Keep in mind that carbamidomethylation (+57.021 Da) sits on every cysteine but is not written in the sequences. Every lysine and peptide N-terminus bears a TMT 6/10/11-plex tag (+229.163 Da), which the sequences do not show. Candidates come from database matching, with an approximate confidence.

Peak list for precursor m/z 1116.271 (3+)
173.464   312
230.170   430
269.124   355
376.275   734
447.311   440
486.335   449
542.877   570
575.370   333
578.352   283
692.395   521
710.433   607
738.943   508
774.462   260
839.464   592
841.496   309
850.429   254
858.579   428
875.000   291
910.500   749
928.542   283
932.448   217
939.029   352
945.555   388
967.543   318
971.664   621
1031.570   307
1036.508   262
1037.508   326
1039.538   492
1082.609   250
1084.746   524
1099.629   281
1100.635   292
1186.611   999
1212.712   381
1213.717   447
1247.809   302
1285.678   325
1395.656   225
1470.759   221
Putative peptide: KATVILYGDGASNQGQVFEAFNMAK (high, 99%)
Modified residues: only the fixed ones; Calculated mass: 3345.8000 Da; Explained intensity: 70%; Backbone bonds with an ion: 19 of 24; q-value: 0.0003; Protein's organism: Chaetomium thermophilum
Annotation: {"230.170": "whole tag", "376.275": "y1", "447.311": "y2", "486.335": "b5++", "542.877": "b6++", "578.352": "y3", "692.395": "y4", "710.433": "b9++", "738.943": "b10++", "774.462": "b11++", "839.464": "y5", "858.579": "b4", "875.000": "b13++", "910.500": "y6", "939.029": "b14++", "967.543": "b15++", "971.664": "b5", "1031.570": "b16++", "1039.538": "y7", "1084.746": "b6", "1186.611": "y8", "1247.809": "b7", "1285.678": "y9", "1470.759": "y11"}

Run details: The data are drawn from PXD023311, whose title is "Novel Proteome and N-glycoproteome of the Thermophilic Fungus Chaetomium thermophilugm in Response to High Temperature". Material from Thermochaetoides thermophila was analysed. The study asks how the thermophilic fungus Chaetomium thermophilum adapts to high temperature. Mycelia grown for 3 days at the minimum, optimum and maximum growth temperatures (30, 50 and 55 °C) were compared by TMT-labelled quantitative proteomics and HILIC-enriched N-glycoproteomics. The sample: strain: CGMCC 3.17990; material: mycelium; medium: CCM medium; time: 3 days growth; temperature: 30, 50 and 55 °C mixed in one TMT set; fraction: 1. The peptides result from digestion with trypsin. Instrument and fragmentation method: Q Exactive Plus, HCD.